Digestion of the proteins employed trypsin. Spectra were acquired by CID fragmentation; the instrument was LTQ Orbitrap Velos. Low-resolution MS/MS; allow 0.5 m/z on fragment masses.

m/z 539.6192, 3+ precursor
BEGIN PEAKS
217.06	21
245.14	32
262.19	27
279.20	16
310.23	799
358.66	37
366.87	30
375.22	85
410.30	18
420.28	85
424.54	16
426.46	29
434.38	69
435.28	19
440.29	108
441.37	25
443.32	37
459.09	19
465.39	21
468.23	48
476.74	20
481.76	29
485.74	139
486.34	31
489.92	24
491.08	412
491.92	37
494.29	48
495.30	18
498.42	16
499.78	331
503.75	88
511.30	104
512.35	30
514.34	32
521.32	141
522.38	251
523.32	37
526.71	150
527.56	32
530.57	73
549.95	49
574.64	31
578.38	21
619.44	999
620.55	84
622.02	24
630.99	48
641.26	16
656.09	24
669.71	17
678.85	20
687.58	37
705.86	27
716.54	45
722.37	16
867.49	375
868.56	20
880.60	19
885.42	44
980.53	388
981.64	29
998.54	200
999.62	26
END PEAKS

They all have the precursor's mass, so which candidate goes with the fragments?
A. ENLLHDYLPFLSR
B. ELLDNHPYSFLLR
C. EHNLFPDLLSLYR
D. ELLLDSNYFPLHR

Answer: A

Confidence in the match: 0.99
Fragment annotation:
ion	m/z
y2-NH3	245.14
y2	262.19
y5^2+	310.23
y6^2+	366.87
y3	375.22
b7^2+	443.32
b8^2+	499.78
y4	522.38
y4 isotope	523.32
y5	619.44
y5 isotope	620.55
y10^2+	630.99
y11^2+	687.58
b6	722.37
b7-H2O	867.49
b7-H2O isotope	868.56
b7	885.42
b8-H2O	980.53
b8-H2O isotope	981.64
b8	998.54
b8 isotope	999.62